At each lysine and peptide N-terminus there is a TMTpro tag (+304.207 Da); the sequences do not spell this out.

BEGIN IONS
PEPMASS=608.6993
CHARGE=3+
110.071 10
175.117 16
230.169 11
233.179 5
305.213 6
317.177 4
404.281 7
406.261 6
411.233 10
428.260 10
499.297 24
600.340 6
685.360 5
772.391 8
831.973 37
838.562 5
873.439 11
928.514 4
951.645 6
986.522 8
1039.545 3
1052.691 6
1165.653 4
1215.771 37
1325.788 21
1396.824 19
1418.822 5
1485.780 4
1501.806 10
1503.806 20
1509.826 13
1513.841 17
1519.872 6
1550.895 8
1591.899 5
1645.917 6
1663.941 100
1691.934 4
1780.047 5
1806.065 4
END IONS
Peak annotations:
- y1 +R, 175.117
- y4 +PGV, 428.260
- y5 +A, 499.297
- y7 +GE, 685.360
- y8 +S, 772.391
- y9 +T, 873.439
- y10 +L, 986.522
- y11 +K, 1418.822
- b1 +T, 406.261
- b2 +K, 838.562
- b3 +L, 951.645
- b4 +T, 1052.691
- b7 +SGE, 1325.788
- b8 +A, 1396.824
- b10 +PG, 1550.895
- y4-NH3, 411.233
- intact tag, 305.213
Proposed peptides:
* TKLTSGEAPGVR, 99%
Mods: only the fixed ones
Elemental formula: C67[13C]14H140N18[15N]4O24
Theoretical neutral mass: 1823.0762 Da
Share of listed intensity explained: 35%
Backbone bonds with an ion: 9 of 11
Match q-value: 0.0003
Protein match: Titin (Ttn, A2ASS6)

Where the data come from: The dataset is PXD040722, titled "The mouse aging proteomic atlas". Sample origin: Mus musculus. Digestion enzyme: trypsin. The peptides were measured on Orbitrap Fusion Lumos.